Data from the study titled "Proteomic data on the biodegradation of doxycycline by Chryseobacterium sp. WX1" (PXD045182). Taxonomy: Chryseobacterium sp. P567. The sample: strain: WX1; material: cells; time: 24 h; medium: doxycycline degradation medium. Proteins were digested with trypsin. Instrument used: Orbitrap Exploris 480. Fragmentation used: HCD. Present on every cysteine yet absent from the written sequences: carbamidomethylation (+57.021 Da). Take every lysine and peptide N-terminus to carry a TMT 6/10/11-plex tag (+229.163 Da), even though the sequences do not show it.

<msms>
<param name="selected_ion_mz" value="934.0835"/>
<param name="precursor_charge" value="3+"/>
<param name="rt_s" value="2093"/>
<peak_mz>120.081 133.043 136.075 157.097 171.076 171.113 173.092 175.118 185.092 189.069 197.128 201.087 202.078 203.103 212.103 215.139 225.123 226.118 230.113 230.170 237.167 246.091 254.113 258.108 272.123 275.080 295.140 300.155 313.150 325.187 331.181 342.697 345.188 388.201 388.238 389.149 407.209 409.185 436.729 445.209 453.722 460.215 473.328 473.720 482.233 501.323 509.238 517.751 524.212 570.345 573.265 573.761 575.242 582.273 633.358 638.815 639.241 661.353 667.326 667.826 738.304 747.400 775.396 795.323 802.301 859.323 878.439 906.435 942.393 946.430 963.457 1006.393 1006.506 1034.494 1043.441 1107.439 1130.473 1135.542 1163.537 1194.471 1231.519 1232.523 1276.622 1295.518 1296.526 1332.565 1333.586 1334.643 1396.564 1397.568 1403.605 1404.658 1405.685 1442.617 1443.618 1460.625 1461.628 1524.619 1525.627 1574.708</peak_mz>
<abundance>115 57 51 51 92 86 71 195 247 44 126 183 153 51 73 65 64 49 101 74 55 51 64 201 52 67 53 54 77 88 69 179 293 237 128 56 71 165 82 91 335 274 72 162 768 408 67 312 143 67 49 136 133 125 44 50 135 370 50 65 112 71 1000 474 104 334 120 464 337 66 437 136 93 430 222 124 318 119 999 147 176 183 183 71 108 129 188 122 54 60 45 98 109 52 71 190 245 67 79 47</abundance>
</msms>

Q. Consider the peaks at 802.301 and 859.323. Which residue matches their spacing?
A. Gap 57.022: glycine (G), residue mass 57.021.

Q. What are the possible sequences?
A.
1) GTICNMGAEIGATTSTFGYDDSM[+15.9949]R - 99%

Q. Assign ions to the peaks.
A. 120.08 -> imm. F, 133.04 -> imm. C(cam), 136.08 -> imm. Y, 171.11 -> int IG, 173.09 -> int AT, 175.12 -> y1+, 185.09 -> int TT-H2O, 189.07 -> int MG, 197.13 -> int TI-H2O, 201.09 -> int AE, 203.10 -> int TT, 212.10 -> int GAT-H2O, 215.14 -> int TI, 230.11 -> int GAT, 230.17 -> whole tag, 246.09 -> int NM, 258.11 -> int GAE, 275.08 -> int CN, 300.16 -> int EIG, 345.19 -> y3-CH4SO+, 388.24 -> b2+, 389.15 -> int MGAE, 409.19 -> y3+, 460.22 -> y4-CH4SO+, 473.33 -> a3+, 501.32 -> b3+, 524.21 -> y4+, 575.24 -> y5-CH4SO+, 633.36 -> a4+, 639.24 -> y5+, 661.35 -> b4+, 738.30 -> y6-CH4SO+, 747.40 -> a5+, 775.40 -> b5+, 795.32 -> y7-CH4SO+, 802.30 -> y6+, 859.32 -> y7+, 878.44 -> a6+, 906.44 -> b6+, 942.39 -> y8-CH4SO+, 946.43 -> b7-NH3+, 963.46 -> b7+, 1006.39 -> y8+, 1006.51 -> a8+, 1034.49 -> b8+, 1043.44 -> y9-CH4SO+, 1107.44 -> y9+, 1130.47 -> y10-CH4SO+, 1135.54 -> a9+, 1163.54 -> b9+, 1194.47 -> y10+, 1231.52 -> y11-CH4SO+, 1232.52 -> y11-CH4SO+ M+1, 1276.62 -> b10+, 1295.52 -> y11+, 1296.53 -> y11+ M+1, 1332.57 -> y12-CH4SO+, 1396.56 -> y12+, 1397.57 -> y12+ M+1, 1403.61 -> y13-CH4SO+, 1460.63 -> y14-CH4SO+, 1461.63 -> y14-CH4SO+ M+1, 1524.62 -> y14+, 1525.63 -> y14+ M+1